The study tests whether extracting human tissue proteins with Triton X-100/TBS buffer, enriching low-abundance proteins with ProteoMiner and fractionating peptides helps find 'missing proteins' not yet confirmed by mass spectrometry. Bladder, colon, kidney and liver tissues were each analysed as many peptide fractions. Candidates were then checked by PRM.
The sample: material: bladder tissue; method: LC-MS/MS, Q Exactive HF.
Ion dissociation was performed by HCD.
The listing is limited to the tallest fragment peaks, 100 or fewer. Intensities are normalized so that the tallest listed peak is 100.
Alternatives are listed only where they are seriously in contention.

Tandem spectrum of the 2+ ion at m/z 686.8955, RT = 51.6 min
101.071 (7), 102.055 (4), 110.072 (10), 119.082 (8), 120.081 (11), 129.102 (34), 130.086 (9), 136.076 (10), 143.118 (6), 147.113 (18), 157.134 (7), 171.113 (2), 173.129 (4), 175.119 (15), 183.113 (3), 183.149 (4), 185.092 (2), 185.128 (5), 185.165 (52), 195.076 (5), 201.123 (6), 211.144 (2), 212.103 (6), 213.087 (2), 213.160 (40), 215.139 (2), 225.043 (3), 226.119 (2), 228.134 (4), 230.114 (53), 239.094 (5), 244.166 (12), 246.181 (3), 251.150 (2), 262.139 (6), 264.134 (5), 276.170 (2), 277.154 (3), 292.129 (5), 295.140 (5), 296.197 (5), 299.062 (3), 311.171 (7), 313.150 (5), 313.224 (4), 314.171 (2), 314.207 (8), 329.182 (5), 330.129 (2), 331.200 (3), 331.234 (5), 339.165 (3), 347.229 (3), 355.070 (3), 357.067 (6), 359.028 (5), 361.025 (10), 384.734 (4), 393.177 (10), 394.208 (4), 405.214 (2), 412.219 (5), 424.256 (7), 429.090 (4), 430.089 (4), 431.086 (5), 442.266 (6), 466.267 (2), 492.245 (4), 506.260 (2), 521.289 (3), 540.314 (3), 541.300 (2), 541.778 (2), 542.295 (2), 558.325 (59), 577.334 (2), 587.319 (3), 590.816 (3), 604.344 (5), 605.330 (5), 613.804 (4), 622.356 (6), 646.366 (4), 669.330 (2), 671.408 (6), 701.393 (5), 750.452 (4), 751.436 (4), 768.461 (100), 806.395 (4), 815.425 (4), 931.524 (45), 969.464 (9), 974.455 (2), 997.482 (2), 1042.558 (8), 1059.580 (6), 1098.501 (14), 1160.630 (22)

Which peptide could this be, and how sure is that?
{"IVTQYPLPNTVK": 0.99}

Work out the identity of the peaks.
101.071  Imm-Q
129.102  y(1)-18
130.086  y(1)-17
136.076  Imm-Y
147.113  y(1)
173.129  int. VT-28
183.113  int. VT-18
183.149  int. PL-28
185.165  a(2)
201.123  int. VT
211.144  int. PL
212.103  int. PN
213.160  b(2)
230.114  int. TQ
246.181  y(2)
264.134  int. QY-28
292.129  int. QY
295.140  int. PNT-18
296.197  b(3)-18
311.171  int. VTQ-18
313.150  int. PNT
314.207  b(3)
329.182  int. VTQ
347.229  y(3)
384.734  y(7)^2
393.177  int. TQY
412.219  int. PNTV
424.256  b(4)-18
442.266  b(4)
466.267  y(8)^2
492.245  int. VTQY
521.289  y(9)-18^2
540.314  y(5)-18
541.300  y(5)-17
558.325  y(5)
577.334  a(5)
587.319  b(5)-18
605.330  b(5)
622.356  int. PLPNTV
671.408  y(6)
750.452  y(7)-18
751.436  y(7)-17
768.461  y(7)
931.524  y(8)
1042.558  y(9)-17
1059.580  y(9)
1160.630  y(10)

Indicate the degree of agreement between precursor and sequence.
The theoretical m/z is 686.8954, which gives an error of +0.2 ppm.

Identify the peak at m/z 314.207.
Ion b(3) is the peak at m/z 314.207: the first 3 residues (IVT), charge 1+.

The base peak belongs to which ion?
m/z 768.461: y(7), the last 7 residues (PLPNTVK), charge 1+.